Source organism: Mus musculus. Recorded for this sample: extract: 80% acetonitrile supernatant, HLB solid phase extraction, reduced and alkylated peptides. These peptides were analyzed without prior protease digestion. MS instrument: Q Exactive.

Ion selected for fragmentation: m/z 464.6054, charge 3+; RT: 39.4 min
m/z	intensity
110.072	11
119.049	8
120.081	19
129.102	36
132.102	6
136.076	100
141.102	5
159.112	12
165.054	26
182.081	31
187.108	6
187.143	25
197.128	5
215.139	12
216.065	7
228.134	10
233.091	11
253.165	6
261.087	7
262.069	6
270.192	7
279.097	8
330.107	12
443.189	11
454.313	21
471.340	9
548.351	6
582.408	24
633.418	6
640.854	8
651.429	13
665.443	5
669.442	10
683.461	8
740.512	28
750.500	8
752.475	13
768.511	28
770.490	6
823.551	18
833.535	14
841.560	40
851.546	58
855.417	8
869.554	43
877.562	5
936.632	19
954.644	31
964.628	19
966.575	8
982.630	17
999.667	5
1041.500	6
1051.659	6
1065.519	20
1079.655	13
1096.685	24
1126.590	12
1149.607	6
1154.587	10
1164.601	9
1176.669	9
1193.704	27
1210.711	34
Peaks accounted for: 136.076 immonium Y; 159.112 int SV-CO; 182.081 y1; 187.108 int SV; 187.143 int TL-CO; 197.128 int TL-H2O; 215.139 int TL; 228.134 int LN; 253.165 b2-NH3; 270.192 b2; 279.097 y2-NH3; 454.313 b4; 582.408 b5; 651.429 b6-H2O; 669.442 b6; 740.512 a7; 750.500 b7-H2O; 768.511 b7; 841.560 a8; 851.546 b8-H2O; 869.554 b8; 954.644 a9; 964.628 b9-H2O; 982.630 b9; 1079.655 b10-NH3; 1096.685 b10; 1193.704 b11-NH3; 1210.711 b11
Possible sequences:
#1 LRLAKSVTLNNY (confidence 99%)
Modifications: none; Formula: C62H106N18O18; Theoretical neutral mass: 1390.7932 Da; Precursor mass error: +0.8 ppm; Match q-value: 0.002; Source protein: Chymotrypsin-like elastase family member 1 (Cela1, Q91X79); Measured neutral mass: 1390.794 Da; Residues whose order the peaks leave open: L1-R2, L3-A4